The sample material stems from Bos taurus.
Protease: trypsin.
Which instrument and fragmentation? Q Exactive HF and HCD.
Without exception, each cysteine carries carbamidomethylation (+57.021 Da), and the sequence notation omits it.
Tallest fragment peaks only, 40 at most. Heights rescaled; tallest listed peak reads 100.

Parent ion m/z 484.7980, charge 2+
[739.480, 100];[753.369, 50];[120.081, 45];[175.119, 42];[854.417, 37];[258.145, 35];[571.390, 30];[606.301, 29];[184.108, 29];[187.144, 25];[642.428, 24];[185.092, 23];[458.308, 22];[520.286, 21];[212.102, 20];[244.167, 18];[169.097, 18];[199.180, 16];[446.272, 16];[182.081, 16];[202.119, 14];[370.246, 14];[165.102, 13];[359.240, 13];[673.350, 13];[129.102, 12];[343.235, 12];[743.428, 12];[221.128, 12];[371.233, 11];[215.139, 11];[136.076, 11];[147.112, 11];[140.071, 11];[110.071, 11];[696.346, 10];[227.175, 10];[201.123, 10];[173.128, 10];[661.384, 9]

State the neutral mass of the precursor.
The expression (m/z − 1.00728) × 2 evaluates to 967.581 Da.

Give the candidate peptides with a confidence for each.
QTPALVALR (confidence 99%)

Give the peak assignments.
175.119 -> y1, 202.119 -> a2, 212.102 -> b2-H2O, 359.240 -> y3, 370.246 -> y7^2, 458.308 -> y4, 571.390 -> y5, 642.428 -> y6, 739.480 -> y7